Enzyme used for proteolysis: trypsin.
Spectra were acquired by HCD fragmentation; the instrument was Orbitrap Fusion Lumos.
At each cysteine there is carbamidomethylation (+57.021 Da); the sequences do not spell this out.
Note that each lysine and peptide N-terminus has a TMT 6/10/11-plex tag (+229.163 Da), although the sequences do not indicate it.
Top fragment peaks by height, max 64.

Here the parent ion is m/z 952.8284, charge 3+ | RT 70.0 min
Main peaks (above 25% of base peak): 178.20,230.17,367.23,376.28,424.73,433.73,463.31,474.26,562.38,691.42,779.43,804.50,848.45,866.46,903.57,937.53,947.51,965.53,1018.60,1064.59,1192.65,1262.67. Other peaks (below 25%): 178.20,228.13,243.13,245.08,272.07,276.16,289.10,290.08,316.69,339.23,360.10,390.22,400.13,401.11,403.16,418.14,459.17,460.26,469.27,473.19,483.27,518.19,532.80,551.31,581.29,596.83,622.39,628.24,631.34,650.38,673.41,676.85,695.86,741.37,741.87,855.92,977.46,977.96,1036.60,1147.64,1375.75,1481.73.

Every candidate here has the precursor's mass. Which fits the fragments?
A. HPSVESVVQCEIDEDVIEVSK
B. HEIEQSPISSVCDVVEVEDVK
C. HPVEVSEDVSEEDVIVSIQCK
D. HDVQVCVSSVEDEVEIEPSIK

A fits best.

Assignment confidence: confident, 99%
Annotation: 463.31 (y2), 691.42 (y4), 1064.59 (b8), 804.50 (y5), 367.23 (b1), 965.53 (b7), 562.38 (y3), 424.73 (b6-H2O²⁺), 474.26 (b7-H2O²⁺), 866.46 (b6), 230.17 (cleaved tag), 376.28 (y1), 433.73 (b6²⁺), 1192.65 (b9), 779.43 (b5), 1262.67 (y9), 947.51 (b7-H2O), 903.57 (y6), 1018.60 (y7), 848.45 (b6-H2O), 937.53 (a7), 290.08 (internal CE), 650.38 (b4), 483.27 (b7²⁺), 390.22 (b5²⁺), 1147.64 (y8), 532.80 (b8²⁺), 272.07 (internal CE-H2O), 360.10 (internal DED), 977.96 (b15²⁺ M+1), 596.83 (b9²⁺), 741.87 (b11²⁺ M+1), 741.37 (b11²⁺), 673.41 (y4-H2O), 551.31 (b3), 339.23 (a1), 418.14 (internal QCE), 1481.73 (b11), 1375.75 (y10), 228.13 (internal VQ), 403.16 (internal CEI), 1036.60 (a8), 289.10 (internal QC), 518.19 (internal CEID), 977.46 (b15²⁺), 316.69 (b4-H2O²⁺), 676.85 (b10²⁺), 245.08 (internal DE), 459.17 (internal DEDV), 622.39 (a4), 400.13 (internal QCE-H2O), 276.16 (b3²⁺), 243.13 (internal EI), 473.19 (internal IDED)